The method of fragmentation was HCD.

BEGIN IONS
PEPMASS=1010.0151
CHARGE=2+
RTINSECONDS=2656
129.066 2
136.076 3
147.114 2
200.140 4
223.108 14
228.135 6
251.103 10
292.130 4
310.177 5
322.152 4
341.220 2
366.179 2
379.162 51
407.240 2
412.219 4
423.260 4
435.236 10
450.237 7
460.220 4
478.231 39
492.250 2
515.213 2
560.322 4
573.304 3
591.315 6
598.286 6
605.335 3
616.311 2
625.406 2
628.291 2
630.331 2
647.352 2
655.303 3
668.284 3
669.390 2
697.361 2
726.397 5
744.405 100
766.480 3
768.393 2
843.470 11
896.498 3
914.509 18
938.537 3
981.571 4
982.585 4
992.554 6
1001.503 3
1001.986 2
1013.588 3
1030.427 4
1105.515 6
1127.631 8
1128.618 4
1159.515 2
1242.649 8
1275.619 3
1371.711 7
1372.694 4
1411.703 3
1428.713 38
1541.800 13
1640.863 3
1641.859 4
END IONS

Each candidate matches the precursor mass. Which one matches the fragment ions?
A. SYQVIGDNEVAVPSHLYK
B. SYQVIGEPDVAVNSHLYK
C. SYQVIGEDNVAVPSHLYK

C fits best. Matching b and y ions: 20 for A, 16 for B and 22 for C.

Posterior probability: 99%
Ion assignments:
147.114  y1
310.177  y2
423.260  y3
560.322  y4
647.352  y5
744.405  y6
843.470  y7
914.509  y8
1013.588  y9
1127.631  y10
1242.649  y11
1371.711  y12
1428.713  y13
1541.800  y14
1640.863  y15
251.103  b2
379.162  b3
478.231  b4
591.315  b5
1105.515  b10
1275.619  b12
1372.694  b13
726.397  y6-H2O
896.498  y8-H2O
1411.703  y13-NH3
460.220  b4-H2O
573.304  b5-H2O
630.331  b6-H2O
1159.515  b11-NH3
223.108  a2
450.237  a4
1001.503  p-NH3++
200.140  internal-QV-CO
228.135  internal-QV
292.130  internal-YQ
322.152  internal-PSH
341.220  internal-QVI
435.236  internal-PSHL
136.076  immonium Y
1641.859  y15 13C